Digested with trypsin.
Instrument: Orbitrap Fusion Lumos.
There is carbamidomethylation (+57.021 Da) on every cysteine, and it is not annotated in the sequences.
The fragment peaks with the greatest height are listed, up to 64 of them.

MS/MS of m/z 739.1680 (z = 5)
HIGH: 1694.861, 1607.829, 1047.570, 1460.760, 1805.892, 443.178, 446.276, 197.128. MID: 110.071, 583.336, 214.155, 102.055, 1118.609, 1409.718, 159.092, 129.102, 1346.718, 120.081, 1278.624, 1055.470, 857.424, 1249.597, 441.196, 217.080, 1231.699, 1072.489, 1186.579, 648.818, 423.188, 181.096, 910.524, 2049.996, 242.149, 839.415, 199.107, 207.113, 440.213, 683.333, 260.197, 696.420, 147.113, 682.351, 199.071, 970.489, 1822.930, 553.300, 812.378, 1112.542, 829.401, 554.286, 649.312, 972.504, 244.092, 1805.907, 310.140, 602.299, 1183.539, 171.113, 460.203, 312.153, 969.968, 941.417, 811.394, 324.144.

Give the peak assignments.
147.113 y1 +K; 260.197 y2 +I; 446.276 y3 +W; 583.336 y4 +H; 696.420 y5 +I; 1047.570 y8 +HDV; 1118.609 y9 +A; 1231.699 y10 +L; 1346.718 y11 +D; 1460.760 y12 +N; 1607.829 y13 +F; 1694.861 y14 +S; 1822.930 y15 +Q; 242.149 b2 +QL; 829.401 b7; 129.102 y1-H2O; 839.415 y14-NH3²⁺; 1805.892 y15-NH3; 312.153 b3-NH3; 440.213 b4-H2O; 441.196 b4-NH3; 553.300 b5-H2O; 554.286 b5-NH3; 941.417 b8-NH3; 1183.539 b10-H2O; 648.818 b11-H2O²⁺; 649.312 b11-NH3²⁺; 1409.718 b12-H2O; 214.155 a2; 171.113 int(PT-CO); 181.096 int(PT-H2O); 199.071 int(SE-H2O); 199.107 int(PT); 217.080 int(SE); 244.092 int(DQ); 324.144 int(HW); 443.178 int(PTED); 102.055 immonium E; 110.071 immonium H; 120.081 immonium F; 159.092 immonium W

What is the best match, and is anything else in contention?
QLSEIEEEDKLLPTEDQSFNDLAHDVIHWIK, firm, 99%

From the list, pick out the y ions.
y1, y2, y3, y4, y5, y8, y9, y10, y11, y12, y13, y14 and y15.

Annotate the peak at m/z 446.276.
You are looking at y3 at m/z 446.276, which corresponds to the last 3 residues (WIK), charge 1+.

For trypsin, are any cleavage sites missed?
1 (after K10).